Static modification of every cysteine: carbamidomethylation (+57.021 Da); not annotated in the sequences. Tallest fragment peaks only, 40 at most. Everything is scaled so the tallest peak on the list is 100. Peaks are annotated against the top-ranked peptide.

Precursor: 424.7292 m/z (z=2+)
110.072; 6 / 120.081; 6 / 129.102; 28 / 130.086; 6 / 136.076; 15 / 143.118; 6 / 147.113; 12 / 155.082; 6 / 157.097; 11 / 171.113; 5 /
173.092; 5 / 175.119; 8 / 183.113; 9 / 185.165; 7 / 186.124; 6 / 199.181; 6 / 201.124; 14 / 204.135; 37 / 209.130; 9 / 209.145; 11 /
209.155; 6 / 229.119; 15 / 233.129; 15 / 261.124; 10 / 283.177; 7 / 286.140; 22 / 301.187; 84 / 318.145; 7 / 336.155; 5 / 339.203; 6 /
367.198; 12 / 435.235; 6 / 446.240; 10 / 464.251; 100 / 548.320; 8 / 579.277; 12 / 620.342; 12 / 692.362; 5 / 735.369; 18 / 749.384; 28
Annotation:
147.113	y(1)
204.135	y(2)
301.187	y(3)
464.251	y(4)
579.277	y(5)
692.362	y(6)
749.384	y(7)
157.097	b(2)
130.086	y(1)-NH3
186.124	y(2)-H2O
283.177	y(3)-H2O
446.240	y(4)-H2O
367.198	b(4)-H2O
129.102	a(2)
143.118	internal-GI-CO
155.082	internal-PG
171.113	internal-GI
201.124	internal-ID-CO
229.119	internal-ID
233.129	internal-YP-CO
261.124	internal-YP
286.140	internal-GID
318.145	internal-YPG
136.076	imm Y
Shortlist:
- VGIDYPGK (confidence 50%)
- VGLDYPGK (confidence 50%)
Precursor neutral mass: 847.444 Da

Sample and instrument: This one is from Macrostomum lignano. Recorded for this sample: strain: DV1; material: tail tissue; extract: deglycosylated. Proteolysis: trypsin. Acquisition details: instrument Q Exactive, fragmentation HCD.